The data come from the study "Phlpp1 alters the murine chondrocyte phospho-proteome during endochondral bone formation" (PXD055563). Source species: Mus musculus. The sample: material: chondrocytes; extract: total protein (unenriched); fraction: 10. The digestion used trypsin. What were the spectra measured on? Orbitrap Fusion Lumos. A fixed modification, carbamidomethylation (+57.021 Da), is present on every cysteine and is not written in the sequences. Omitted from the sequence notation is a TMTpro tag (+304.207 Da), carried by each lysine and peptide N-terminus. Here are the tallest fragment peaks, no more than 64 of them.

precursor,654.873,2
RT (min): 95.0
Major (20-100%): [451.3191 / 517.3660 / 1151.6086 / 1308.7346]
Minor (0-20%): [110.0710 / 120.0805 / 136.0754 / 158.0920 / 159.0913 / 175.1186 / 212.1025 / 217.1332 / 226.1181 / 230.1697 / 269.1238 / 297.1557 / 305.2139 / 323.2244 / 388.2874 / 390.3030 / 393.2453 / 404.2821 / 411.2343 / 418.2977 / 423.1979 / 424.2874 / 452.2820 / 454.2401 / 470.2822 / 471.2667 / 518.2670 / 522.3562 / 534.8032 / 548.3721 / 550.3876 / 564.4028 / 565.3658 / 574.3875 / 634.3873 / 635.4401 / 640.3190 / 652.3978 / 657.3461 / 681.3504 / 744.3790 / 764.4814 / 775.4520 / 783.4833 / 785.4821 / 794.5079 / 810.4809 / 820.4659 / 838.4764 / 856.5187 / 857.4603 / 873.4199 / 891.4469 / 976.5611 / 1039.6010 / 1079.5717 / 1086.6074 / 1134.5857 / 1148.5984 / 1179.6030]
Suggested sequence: FLSWPQAR (99%)
Mods: only the fixed ones; Chemical formula: C56[13C]7H94N14[15N]2O14; Theoretical neutral mass: 1307.7311 Da; Protein: Transmembrane protein 176B (Tmem176b, Q9R1Q6); Organism: Mus musculus; Order taken from the database: P5-A7
Fragment annotation: [(120.0805, "immonium F"), (158.0920, "y1-NH3"), (159.0913, "immonium W"), (175.1186, "y1"), (305.2139, "whole tag"), (424.2874, "a1"), (452.2820, "b1"), (454.2401, "y4-NH3"), (471.2667, "y4"), (565.3658, "b2"), (634.3873, "b3-H2O"), (640.3190, "y5-NH3"), (652.3978, "b3"), (657.3461, "y5"), (744.3790, "y6"), (810.4809, "a4"), (820.4659, "b4-H2O"), (838.4764, "b4"), (857.4603, "y7"), (1308.7346, "precursor")]